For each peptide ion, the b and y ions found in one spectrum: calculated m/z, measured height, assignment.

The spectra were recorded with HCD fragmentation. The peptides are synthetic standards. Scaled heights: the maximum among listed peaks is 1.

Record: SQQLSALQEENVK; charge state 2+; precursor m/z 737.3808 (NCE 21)
147.113 : 0.16 (y1), 216.098 : 0.58 (b2), 246.181 : 0.08 (y2), 344.156 : 0.72 (b3)
360.224 : 0.15 (y3), 457.241 : 0.57 (b4), 489.267 : 0.14 (y4), 544.273 : 0.21 (b5)
615.310 : 0.16 (b6), 618.309 : 0.28 (y5), 629.836 : 0.55 (y11^2+), 693.865 : 0.03 (y12^2+)
728.394 : 0.45 (b7), 746.368 : 0.47 (y6), 856.452 : 0.08 (b8), 859.452 : 0.46 (y7)
930.489 : 0.43 (y8), 985.495 : 0.06 (b9), 1017.521 : 1.00 (y9), 1114.537 : 0.05 (b10)
1130.605 : 0.47 (y10), 1228.580 : 0.04 (b11), 1258.664 : 0.36 (y11), 1327.649 : 0.09 (b12)

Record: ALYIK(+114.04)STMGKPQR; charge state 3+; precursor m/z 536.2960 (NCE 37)
175.119 : 0.21 (y1), 185.128 : 0.24 (b2), 200.619 : 0.04 (y3^2+), 293.177 : 0.02 (y5^2+)
303.178 : 0.06 (y2), 348.192 : 0.09 (b3), 358.697 : 0.03 (y6^2+), 400.230 : 0.95 (y3)
409.221 : 0.02 (y7^2+), 452.737 : 0.12 (y8^2+), 528.325 : 0.09 (y4), 573.806 : 0.48 (y9^2+)
585.347 : 0.52 (y5), 630.348 : 0.21 (y10^2+), 711.880 : 0.12 (y11^2+), 716.387 : 0.37 (y6)
817.435 : 0.44 (y7), 904.467 : 1.00 (y8), 1146.605 : 0.30 (y9), 1259.689 : 0.02 (y10)

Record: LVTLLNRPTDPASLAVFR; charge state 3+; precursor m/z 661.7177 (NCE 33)
175.119 : 0.08 (y1), 213.160 : 0.21 (b2), 314.207 : 0.07 (b3), 322.187 : 0.01 (y2)
430.753 : 0.01 (y8^2+), 492.293 : 0.06 (y4), 665.367 : 0.04 (y12^2+), 692.409 : 0.09 (y6)
722.389 : 0.15 (y13^2+), 778.931 : 0.40 (y14^2+), 835.473 : 0.24 (y15^2+), 860.499 : 0.43 (y8)
885.997 : 1.00 (y16^2+), 935.531 : 0.06 (y17^2+), 975.526 : 0.02 (y9), 1123.647 : 0.03 (b10)
1173.626 : 0.06 (y11)

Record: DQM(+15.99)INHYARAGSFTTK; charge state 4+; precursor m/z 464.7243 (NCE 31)
147.113 : 0.56 (y1), 244.093 : 0.32 (b2), 248.160 : 0.21 (y2), 248.642 : 0.02 (y4^2+)
349.208 : 0.12 (y3), 367.861 : 0.02 (y10^3+), 391.128 : 0.08 (b3), 406.189 : 0.02 (b10^3+)
413.547 : 0.20 (y11^3+), 451.562 : 0.39 (y12^3+), 469.756 : 0.45 (y9^2+), 489.256 : 0.43 (y13^3+)
504.212 : 0.03 (b4), 538.268 : 0.75 (y14^3+), 551.288 : 1.00 (y10^2+), 573.261 : 0.02 (b9^2+)
583.309 : 0.05 (y5), 619.817 : 0.43 (y11^2+), 640.330 : 0.07 (y6), 676.839 : 0.47 (y12^2+)
680.807 : 0.03 (b12^2+), 711.367 : 0.07 (y7), 733.381 : 0.11 (y13^2+), 754.341 : 0.03 (b13^2+)
938.505 : 0.04 (y9), 1101.569 : 0.02 (y10)

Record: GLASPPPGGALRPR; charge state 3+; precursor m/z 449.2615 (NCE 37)
171.113 : 0.40 (b2), 175.119 : 0.03 (y1), 242.150 : 0.11 (b3), 272.172 : 0.05 (y2)
329.182 : 0.02 (b4), 363.722 : 0.04 (y7^2+), 412.248 : 0.94 (y8^2+), 460.775 : 1.00 (y9^2+)
509.301 : 0.24 (y10^2+), 552.817 : 0.06 (y11^2+), 588.336 : 0.03 (y12^2+), 669.415 : 0.02 (y6)
726.437 : 0.07 (y7), 823.490 : 0.31 (y8), 920.542 : 0.16 (y9)

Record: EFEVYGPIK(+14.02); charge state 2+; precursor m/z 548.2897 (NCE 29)
161.128 : 0.04 (y1), 277.118 : 0.12 (b2), 296.179 : 0.02 (y5^2+), 345.713 : 0.02 (y6^2+)
371.265 : 0.04 (y3), 406.161 : 0.09 (b3), 428.287 : 0.55 (y4), 591.350 : 1.00 (y5)
690.419 : 0.35 (y6), 819.461 : 0.35 (y7)

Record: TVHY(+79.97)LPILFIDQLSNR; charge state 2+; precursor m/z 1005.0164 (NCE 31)
175.119 : 0.03 (y1), 338.182 : 0.30 (b3), 376.194 : 0.03 (y3), 489.278 : 0.02 (y4)
581.212 : 0.58 (b4), 617.337 : 0.18 (y5), 694.296 : 0.44 (b5), 732.363 : 0.07 (y6)
791.349 : 0.02 (b6), 845.448 : 0.08 (y7), 904.433 : 0.06 (b7), 904.958 : 0.34 (y14^2+)
992.516 : 0.17 (y8), 1017.517 : 0.04 (b8), 1105.600 : 0.16 (y9), 1164.585 : 0.01 (b9)
1218.684 : 0.04 (y10), 1315.737 : 1.00 (y11), 1392.696 : 0.01 (b11), 1428.821 : 0.24 (y12)
1671.851 : 0.08 (y13)